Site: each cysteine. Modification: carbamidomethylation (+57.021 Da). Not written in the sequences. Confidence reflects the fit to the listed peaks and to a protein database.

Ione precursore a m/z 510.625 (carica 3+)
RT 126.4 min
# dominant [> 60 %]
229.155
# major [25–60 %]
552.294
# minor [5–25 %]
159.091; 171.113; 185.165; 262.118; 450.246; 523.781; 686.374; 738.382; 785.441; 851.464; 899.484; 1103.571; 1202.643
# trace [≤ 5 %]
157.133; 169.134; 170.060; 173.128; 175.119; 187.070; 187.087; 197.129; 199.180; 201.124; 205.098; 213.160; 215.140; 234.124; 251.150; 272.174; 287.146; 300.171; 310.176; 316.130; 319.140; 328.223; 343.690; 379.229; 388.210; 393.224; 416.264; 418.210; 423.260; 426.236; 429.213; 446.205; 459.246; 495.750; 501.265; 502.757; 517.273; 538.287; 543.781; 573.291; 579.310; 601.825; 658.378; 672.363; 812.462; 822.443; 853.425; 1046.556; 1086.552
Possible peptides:
1) IHHANLVNFGVVPL [0.99]
Matched intensity: 68%; Bond coverage: 11 of 13; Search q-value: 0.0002; Source protein: Aconitate hydratase A (aco, O67656); Position in protein: 570-583; Termini: one end was not made by the enzyme; Residues whose order the peaks leave open: I1-H2, P13-L14
Marked peaks: int VP-CO = 169.134, int LV-CO = 185.165, int VP = 197.129, int FG = 205.098, int LV = 213.160, y2 = 229.155, int NF-CO = 234.124, b2 = 251.150, int NF = 262.118, b5++ = 287.146, int NFG = 319.140, y3 = 328.223, b6++ = 343.690, b3 = 388.210, b7++ = 393.224, int VNFG = 418.210, b8++ = 450.246, b4 = 459.246, b9++ = 523.781, b10-NH3++ = 543.781, b10++ = 552.294, b5 = 573.291, b11++ = 601.825, a6 = 658.378, b6 = 686.374, b7 = 785.441, b8 = 899.484, b9 = 1046.556, b10-NH3 = 1086.552, b10 = 1103.571, b11 = 1202.643

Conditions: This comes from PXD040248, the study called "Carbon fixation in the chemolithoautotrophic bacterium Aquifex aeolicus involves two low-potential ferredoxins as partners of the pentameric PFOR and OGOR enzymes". The material is from Aquifex aeolicus. Sample conditions: strain: VF5; material: cells; medium: SME mineral medium with thiosulfate under H2/CO2; time: late exponential phase; extract: total protein extract (5% SDS), S-Trap digestion. Proteolysis was carried out with trypsin. Which instrument and fragmentation? Q Exactive and HCD.